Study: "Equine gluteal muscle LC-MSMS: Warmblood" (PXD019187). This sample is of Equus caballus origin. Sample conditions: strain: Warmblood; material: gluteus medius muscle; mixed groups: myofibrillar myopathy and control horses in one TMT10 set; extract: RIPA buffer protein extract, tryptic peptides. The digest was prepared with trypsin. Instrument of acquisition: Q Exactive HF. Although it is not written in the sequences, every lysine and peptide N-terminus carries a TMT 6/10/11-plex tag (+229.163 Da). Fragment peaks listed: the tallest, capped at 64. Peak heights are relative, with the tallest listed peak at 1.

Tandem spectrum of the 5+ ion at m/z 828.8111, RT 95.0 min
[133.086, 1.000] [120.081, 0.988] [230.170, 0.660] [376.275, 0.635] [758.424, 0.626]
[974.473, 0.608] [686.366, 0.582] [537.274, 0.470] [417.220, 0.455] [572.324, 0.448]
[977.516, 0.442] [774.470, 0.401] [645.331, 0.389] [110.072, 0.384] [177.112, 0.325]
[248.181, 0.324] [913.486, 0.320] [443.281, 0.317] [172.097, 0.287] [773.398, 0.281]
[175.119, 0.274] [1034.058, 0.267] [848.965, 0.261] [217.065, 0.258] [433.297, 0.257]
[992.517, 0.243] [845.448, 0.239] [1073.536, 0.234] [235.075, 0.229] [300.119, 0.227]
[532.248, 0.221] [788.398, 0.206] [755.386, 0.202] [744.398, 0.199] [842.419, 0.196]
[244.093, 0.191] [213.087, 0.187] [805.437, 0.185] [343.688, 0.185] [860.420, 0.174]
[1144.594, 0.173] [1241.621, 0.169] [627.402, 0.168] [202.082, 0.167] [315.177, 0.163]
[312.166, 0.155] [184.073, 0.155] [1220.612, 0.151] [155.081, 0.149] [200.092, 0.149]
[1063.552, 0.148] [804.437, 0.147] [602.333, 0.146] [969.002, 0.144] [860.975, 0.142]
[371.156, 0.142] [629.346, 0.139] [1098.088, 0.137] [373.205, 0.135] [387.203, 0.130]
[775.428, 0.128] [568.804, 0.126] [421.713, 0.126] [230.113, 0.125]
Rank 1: AAAEGGSSNVFSM(ox)FDQTQIQEFKEAFTVIDQNR [almost certain]
Mods: oxidation on M13 | Calculated monoisotopic mass: 4139.0312 Da | Precursor error: -2.9 ppm | Intensity explained: 55% | Bonds covered: 22 of 32 | From protein: Myosin light chain 11 (MYL11, A0A9L0RRT1) | Residues: 39-71 | Neutral mass: 4139.019 Da
Marked peaks: F immonium (120.081), tag ion (230.170), b9 (974.473), b6 (686.366), y3 (417.220), b4 (572.324), y14^2 (977.516), y5 (645.331), y13^2 (913.486), b3 (443.281), b7 (773.398), y1 (175.119), y15^2 (1034.058), y12^2 (848.965), int SM(ox)-18 (217.065), y8 (992.517), y7 (845.448), b10 (1073.536), int SM(ox) (235.075), y4 (532.248), b7-18 (755.386), y6 (744.398), b8-18 (842.419), int DQ (244.093), int SN (202.082), int SN-18 (184.073), b11 (1220.612), y9 (1063.552), y14-17^2 (969.002), b5 (629.346), y16^2 (1098.088), y11^2 (775.428), int QT (230.113)